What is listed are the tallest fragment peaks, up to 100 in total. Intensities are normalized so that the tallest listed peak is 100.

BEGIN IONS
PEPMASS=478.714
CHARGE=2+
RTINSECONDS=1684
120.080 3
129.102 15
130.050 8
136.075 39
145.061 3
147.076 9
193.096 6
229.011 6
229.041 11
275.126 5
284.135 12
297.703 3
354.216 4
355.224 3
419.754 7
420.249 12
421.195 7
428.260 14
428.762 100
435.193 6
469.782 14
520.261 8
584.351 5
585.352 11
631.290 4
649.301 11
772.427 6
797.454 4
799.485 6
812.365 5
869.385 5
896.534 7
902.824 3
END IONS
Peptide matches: {"SGYEVHHQ": 0.99}
Theoretical neutral mass: 955.4148 Da
Intensity explained: 32%
Cleavages seen: 7 of 7
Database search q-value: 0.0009
Taxon: Homo sapiens
Neutral mass: 955.413 Da
Specificity: one end was not made by the enzyme
Annotation: 130.050 -> y1-NH3, 136.075 -> immonium Y, 145.061 -> b2, 147.076 -> y1, 284.135 -> y2, 421.195 -> y3, 435.193 -> y7^2+, 520.261 -> y4, 631.290 -> y5-H2O, 649.301 -> y5, 812.365 -> y6, 869.385 -> y7

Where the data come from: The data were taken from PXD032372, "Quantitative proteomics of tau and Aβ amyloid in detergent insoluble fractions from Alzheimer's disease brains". The analysed material came from Homo sapiens. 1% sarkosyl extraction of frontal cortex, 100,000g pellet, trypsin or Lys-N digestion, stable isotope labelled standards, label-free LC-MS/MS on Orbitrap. Conditions of this sample: material: frontal cortex; clinical group: Alzheimer's disease. Digestion was done with Lys-N. The peptide ions were fragmented by HCD; the mass spectrometer was Orbitrap Eclipse.